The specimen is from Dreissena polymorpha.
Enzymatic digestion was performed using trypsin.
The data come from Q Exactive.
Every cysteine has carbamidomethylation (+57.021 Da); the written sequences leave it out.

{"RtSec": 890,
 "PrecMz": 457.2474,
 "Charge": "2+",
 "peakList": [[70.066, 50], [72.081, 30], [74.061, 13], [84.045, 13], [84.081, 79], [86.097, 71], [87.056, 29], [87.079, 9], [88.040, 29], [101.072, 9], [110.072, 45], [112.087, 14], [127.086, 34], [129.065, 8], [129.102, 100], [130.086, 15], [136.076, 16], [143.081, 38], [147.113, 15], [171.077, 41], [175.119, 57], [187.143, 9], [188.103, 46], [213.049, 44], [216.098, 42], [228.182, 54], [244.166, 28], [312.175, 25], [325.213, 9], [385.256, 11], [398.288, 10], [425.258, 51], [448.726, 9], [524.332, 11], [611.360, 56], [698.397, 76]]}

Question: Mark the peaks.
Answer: immonium V 72.081, immonium T 74.061, immonium L/I 86.097, a1 87.056, immonium H 110.072, immonium R-NH3 112.087, y1 175.119, a2 188.103, b2 216.098, y2 312.175, y3 425.258, parent-NH3++ 448.726, y4 524.332, y5 611.360, y6 698.397

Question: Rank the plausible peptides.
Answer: NTSSVLHR
Confidence in the match: 99%

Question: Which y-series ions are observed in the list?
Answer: y1, y2, y3, y4, y5 and y6.